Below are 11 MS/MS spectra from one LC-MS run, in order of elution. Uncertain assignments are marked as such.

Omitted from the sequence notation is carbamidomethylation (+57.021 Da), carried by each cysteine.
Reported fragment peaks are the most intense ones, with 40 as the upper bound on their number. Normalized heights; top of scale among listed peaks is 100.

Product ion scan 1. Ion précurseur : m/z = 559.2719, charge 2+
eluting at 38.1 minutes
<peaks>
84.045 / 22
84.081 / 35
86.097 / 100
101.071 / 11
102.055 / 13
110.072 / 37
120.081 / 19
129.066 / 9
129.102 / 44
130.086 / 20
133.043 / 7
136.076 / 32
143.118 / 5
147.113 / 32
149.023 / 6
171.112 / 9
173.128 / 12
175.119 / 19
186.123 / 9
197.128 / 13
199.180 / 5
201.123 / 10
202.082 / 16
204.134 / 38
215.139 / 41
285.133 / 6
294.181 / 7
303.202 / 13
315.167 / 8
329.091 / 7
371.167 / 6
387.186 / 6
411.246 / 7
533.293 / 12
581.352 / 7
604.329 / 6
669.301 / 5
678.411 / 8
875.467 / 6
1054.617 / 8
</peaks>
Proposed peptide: QGCEVLHFK
Estimated probability: 90%
Other possibilities: none in contention
Calculated monoisotopic mass: 1116.5386 Da
Precursor error: -8.4 ppm
Protein: Growth factor receptor-bound protein, putative (G4M1G7)
Position in protein: 109-117
Precursor neutral mass: 1116.529 Da
Peak identities: imm L/I = 86.10 | y1-H2O = 129.10 | imm H = 110.07 | imm K-NH3 = 84.08 | y1 = 147.11 | imm E-H2O = 84.05 | y1-NH3 = 130.09 | imm F = 120.08 | imm E = 102.06 | a1 = 101.07 | b3-NH3 = 329.09 | imm C(cam) = 133.04 | y2 = 294.18 | b6-H2O = 669.30

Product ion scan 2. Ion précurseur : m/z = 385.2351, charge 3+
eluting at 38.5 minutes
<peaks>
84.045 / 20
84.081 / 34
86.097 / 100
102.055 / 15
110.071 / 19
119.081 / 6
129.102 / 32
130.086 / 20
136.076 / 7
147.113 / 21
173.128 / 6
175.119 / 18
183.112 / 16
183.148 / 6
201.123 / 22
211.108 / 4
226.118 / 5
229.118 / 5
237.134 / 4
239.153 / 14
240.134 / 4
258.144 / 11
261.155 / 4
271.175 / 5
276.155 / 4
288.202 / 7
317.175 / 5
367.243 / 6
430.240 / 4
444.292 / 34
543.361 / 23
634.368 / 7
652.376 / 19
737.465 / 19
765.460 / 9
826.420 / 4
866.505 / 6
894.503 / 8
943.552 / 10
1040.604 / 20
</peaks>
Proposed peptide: IPLRPTSIEK
Estimated probability: 99%
Other possibilities: none in contention
Calculated monoisotopic mass: 1152.6867 Da
Precursor error: -2.8 ppm
Protein: mannose-1-phosphate guanylyltransferase (A0A3Q0KDS2)
Position in protein: 189-198
Precursor neutral mass: 1152.683 Da
Peak identities: imm L/I = 86.10 | imm K-NH3 = 84.08 | y1-H2O = 129.10 | y1 = 147.11 | y9 = 1040.60 | imm E-H2O = 84.05 | y1-NH3 = 130.09 | internal PLRPTS = 652.38 | a7 = 737.47 | imm E = 102.06 | y2-H2O = 258.14 | y8 = 943.55 | b7 = 765.46 | a2 = 183.15 | internal PLR = 367.24 | y2 = 276.16

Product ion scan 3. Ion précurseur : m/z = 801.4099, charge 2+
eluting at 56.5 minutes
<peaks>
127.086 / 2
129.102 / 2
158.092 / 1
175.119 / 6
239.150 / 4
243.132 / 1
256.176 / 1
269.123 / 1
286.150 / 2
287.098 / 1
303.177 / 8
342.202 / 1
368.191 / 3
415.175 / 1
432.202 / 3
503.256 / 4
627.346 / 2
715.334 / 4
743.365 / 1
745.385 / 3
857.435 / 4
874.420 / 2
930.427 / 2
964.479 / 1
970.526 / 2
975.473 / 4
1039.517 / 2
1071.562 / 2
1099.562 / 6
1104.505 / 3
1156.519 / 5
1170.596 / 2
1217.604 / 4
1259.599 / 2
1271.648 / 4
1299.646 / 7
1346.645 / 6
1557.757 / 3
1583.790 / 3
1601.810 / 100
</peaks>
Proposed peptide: VRELETELEAEQR
Estimated probability: 99%
Other possibilities: none in contention
Calculated monoisotopic mass: 1600.8057 Da
Precursor error: -0.3 ppm
Precursor neutral mass: 1600.805 Da
Peak identities: p = 1601.81 | y2 = 303.18 | b11 = 1299.65 | y1 = 175.12 | y11 = 1346.65 | b9 = 1099.56 | b2-NH3 = 239.15 | b7 = 857.44 | y8 = 975.47 | y4 = 503.26 | a11 = 1271.65 | y10 = 1217.60 | y9 = 1104.51 | y6 = 745.39 | b3-NH3 = 368.19 | a9 = 1071.56 | b10 = 1170.60 | b5 = 627.35 | y2-NH3 = 286.15 | b8 = 970.53 | y7 = 874.42 | y12-NH3(2+) = 743.37 | y1-NH3 = 158.09 | b2 = 256.18

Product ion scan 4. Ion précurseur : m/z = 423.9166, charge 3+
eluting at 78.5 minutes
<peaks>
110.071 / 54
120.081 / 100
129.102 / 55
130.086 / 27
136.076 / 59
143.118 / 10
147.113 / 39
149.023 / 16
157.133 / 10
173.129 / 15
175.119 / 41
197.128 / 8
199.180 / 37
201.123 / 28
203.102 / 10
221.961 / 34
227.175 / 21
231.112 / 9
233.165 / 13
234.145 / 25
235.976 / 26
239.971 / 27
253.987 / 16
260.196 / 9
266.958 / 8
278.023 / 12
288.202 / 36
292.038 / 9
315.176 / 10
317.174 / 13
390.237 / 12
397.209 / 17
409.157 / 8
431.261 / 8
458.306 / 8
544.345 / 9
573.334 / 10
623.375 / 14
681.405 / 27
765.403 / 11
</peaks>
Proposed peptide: QSIIFHGVQLK
Estimated probability: 90%
Other possibilities: none in contention
Calculated monoisotopic mass: 1268.7241 Da
Precursor error: +3.0 ppm
Precursor neutral mass: 1268.728 Da
Peak identities: imm F = 120.08 | y1-H2O = 129.10 | imm H = 110.07 | y1 = 147.11 | y6 = 681.41 | y1-NH3 = 130.09 | b7-H2O = 765.40 | y2 = 260.20 | y5 = 544.35

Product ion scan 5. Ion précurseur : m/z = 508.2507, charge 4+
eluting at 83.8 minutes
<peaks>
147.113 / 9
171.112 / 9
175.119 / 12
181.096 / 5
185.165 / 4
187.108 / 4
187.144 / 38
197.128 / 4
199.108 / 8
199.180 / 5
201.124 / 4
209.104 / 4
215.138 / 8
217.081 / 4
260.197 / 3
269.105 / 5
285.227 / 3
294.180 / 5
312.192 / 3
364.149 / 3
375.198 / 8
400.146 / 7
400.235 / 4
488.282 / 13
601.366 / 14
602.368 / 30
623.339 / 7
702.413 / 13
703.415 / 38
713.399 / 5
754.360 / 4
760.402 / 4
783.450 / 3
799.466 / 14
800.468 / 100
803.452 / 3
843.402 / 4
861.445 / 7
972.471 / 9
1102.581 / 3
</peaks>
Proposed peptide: MMHASEQLLQTHYEALK
Estimated probability: 90%
Other possibilities: none in contention
Calculated monoisotopic mass: 2028.9761 Da
Precursor error: -1.2 ppm
Protein: Nucleoside diphosphate kinase (Smp_092750, A0A3Q0KJ78)
Position in protein: 31-47
Precursor neutral mass: 2028.974 Da
Peak identities: y1 = 147.11 | y8-NH3 = 972.47 | b3 = 400.15 | y7 = 861.45 | y5 = 623.34 | y6 = 760.40 | y9 = 1102.58 | y2 = 260.20
Another precursor seems to contribute: TLPTLLAER, 2+, precursor 507.30. Ions: y1 = 175.12 | b2 = 215.14 | b3 = 312.19 | y3 = 375.20 | y4 = 488.28 | y5 = 601.37 | y6 = 702.41 | y7 = 799.47

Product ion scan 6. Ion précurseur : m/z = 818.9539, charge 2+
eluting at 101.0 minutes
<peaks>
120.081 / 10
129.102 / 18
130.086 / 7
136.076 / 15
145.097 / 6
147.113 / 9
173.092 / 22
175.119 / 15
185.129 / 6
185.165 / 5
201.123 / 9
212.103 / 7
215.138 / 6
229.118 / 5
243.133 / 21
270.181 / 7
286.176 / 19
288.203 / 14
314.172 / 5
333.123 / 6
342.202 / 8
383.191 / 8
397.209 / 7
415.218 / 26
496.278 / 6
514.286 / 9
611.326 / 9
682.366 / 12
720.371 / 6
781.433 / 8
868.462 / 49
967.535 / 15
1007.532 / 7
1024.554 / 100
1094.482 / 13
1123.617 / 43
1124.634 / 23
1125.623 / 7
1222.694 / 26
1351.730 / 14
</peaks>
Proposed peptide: TALEVVGVSVAGHEIR
Estimated probability: 99%
Other possibilities: none in contention
Calculated monoisotopic mass: 1635.8944 Da
Precursor error: -0.7 ppm
Precursor neutral mass: 1635.893 Da
Peak identities: y10 = 1024.55 | y8 = 868.46 | y11 = 1123.62 | y12 = 1222.69 | b4 = 415.22 | b2 = 173.09 | internal LE = 243.13 | b3 = 286.18 | y9 = 967.54 | y1 = 175.12 | y2 = 288.20 | y13 = 1351.73 | y6 = 682.37 | b5 = 514.29 | y5 = 611.33 | internal EV-CO = 201.12 | y7 = 781.43 | internal LEV = 342.20 | b4-H2O = 397.21 | y10-NH3 = 1007.53 | internal AL = 185.13 | b5-H2O = 496.28 | internal LE-CO = 215.14 | a2 = 145.10 | internal ALE = 314.17 | internal EV = 229.12

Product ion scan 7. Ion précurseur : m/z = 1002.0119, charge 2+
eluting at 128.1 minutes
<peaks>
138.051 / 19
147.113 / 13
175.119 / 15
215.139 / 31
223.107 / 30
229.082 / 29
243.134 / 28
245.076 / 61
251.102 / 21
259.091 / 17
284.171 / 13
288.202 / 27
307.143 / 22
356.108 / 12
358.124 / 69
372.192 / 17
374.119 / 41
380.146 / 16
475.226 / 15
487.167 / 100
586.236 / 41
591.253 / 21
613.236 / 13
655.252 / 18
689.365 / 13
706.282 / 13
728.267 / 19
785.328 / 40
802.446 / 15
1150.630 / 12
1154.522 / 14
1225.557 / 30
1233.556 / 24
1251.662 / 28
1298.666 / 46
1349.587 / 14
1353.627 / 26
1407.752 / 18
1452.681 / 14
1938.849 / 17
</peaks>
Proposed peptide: ELFAAGVTGDM(ox)LNSLALHK
Estimated probability: 60%
Other possibilities: none in contention
Precursor neutral mass: 2002.009 Da
Peak identities: y12-NH3 = 1298.67 | a2 = 215.14 | b2 = 243.13 | y12-CH4SO = 1251.66 | y14-CH4SO = 1407.75 | b3-H2O = 372.19 | y1 = 147.11 | y2 = 284.17

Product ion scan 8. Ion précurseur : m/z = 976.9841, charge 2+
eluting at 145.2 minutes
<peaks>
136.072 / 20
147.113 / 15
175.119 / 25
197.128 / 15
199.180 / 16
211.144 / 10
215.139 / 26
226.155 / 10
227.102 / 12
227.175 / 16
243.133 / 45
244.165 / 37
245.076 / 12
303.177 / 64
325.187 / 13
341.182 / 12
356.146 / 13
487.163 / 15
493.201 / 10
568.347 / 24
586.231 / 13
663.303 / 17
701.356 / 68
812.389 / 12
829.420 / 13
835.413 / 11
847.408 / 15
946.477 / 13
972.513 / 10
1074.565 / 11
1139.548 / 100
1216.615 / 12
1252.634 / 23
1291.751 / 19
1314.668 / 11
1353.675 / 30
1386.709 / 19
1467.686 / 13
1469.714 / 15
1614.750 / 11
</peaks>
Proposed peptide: LELEDTIYFQPVSDQR
Estimated probability: 90%
Other possibilities: none in contention
Calculated monoisotopic mass: 1951.9527 Da
Precursor error: +0.5 ppm
Protein: Putative eukaryotic translation initiation factor 4e (G4VCF5)
Position in protein: 173-188
Precursor neutral mass: 1951.954 Da
Peak identities: y9 = 1139.55 | y6 = 701.36 | y2 = 303.18 | b2 = 243.13 | y11 = 1353.68 | a2 = 215.14 | y1 = 175.12 | internal PV = 197.13 | y14-NH3(2+) = 847.41 | y7 = 829.42 | internal QPV = 325.19 | internal ED = 245.08 | y7-NH3 = 812.39

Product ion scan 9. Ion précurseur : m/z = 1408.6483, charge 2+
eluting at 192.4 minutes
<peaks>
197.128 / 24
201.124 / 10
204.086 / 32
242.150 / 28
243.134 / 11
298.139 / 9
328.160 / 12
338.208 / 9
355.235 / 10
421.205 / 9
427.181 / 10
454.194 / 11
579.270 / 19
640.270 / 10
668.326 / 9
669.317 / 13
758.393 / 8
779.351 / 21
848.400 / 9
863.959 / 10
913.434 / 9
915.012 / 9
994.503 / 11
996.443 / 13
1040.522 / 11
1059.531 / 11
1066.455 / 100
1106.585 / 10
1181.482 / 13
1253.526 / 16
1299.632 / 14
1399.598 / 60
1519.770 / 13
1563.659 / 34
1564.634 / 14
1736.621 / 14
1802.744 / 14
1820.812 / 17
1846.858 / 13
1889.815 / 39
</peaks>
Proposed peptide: QLLEDSLQAQQYFADASEAESWMR
Estimated probability: 90%
Other possibilities: none in contention
Calculated monoisotopic mass: 2815.2759 Da
Precursor error: +2.2 ppm
Protein: Spectrin alpha chain (A0A5K4F8H0)
Position in protein: 886-909
Precursor neutral mass: 2815.282 Da
Peak identities: y9 = 1066.46 | y12 = 1399.60 | y16 = 1889.82 | b2 = 242.15 | y6 = 779.35 | y4 = 579.27 | b6-NH3 = 669.32 | y10 = 1181.48 | internal QAQ = 328.16 | internal LE = 243.13 | internal SL = 201.12 | b3 = 355.24 | b6-H2O = 668.33 | b3-NH3 = 338.21

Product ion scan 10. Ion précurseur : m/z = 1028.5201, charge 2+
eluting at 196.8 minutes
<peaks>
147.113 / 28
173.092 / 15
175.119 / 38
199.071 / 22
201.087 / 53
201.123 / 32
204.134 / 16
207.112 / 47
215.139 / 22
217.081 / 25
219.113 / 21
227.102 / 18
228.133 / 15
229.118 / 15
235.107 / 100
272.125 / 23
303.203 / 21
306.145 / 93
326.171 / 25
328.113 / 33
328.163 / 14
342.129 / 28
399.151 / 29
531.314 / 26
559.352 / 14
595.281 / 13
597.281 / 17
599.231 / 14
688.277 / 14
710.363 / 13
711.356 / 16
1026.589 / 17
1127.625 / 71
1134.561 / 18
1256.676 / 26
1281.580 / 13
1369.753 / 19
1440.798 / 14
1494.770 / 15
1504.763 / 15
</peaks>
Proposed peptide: SFAFVSFEDPEVAAELLGK
Estimated probability: 90%
Other possibilities: none in contention
Calculated monoisotopic mass: 2055.0201 Da
Precursor error: +2.7 ppm
Protein: Tar DNA-binding protein, putative (G4LY23)
Position in protein: 230-248
Precursor neutral mass: 2055.026 Da
Peak identities: b2 = 235.11 | b3 = 306.15 | a2 = 207.11 | internal EDP = 342.13 | y1 = 147.11 | internal PEV = 326.17 | internal AAE = 272.13 | y10 = 1026.59 | y2 = 204.13 | y14 = 1504.76 | y5 = 559.35
Another precursor seems to contribute: ESEAEAAIEGLQNAILDGVK, 2+, precursor 1029.02. Ions: b2 = 217.08 | y3 = 303.20 | y5 = 531.31 | b7 = 688.28 | y14 = 1440.80

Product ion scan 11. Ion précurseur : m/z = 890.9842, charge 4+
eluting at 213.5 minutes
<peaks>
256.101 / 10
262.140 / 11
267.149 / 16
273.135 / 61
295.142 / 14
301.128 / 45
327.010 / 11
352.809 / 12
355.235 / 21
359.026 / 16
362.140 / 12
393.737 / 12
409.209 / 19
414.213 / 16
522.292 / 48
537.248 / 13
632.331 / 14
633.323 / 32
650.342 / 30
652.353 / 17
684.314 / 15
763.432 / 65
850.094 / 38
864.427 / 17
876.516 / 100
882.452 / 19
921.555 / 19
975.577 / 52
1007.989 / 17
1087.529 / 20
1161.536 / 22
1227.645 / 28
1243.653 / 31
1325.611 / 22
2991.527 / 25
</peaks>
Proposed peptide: NWINSLGVKPYVTHLYTDLSNGLVLLQLFDK
Estimated probability: 90%
Other possibilities: none in contention
Calculated monoisotopic mass: 3559.9079 Da
Precursor error: -0.1 ppm
Precursor neutral mass: 3559.908 Da
Peak identities: y7 = 876.52 | y6 = 763.43 | a2 = 273.14 | y8 = 975.58 | y4 = 522.29 | b2 = 301.13 | y5-NH3 = 633.32 | y5 = 650.34 | internal LLQ = 355.24 | y3 = 409.21 | b3 = 414.21 | y5-H2O = 632.33 | y2 = 262.14

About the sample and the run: The sample was prepared from Schistosoma mansoni. Sample details: material: male posterior third (back end); time: adult, 45 days after mouse infection; sex: male. Protein digestion was performed with trypsin.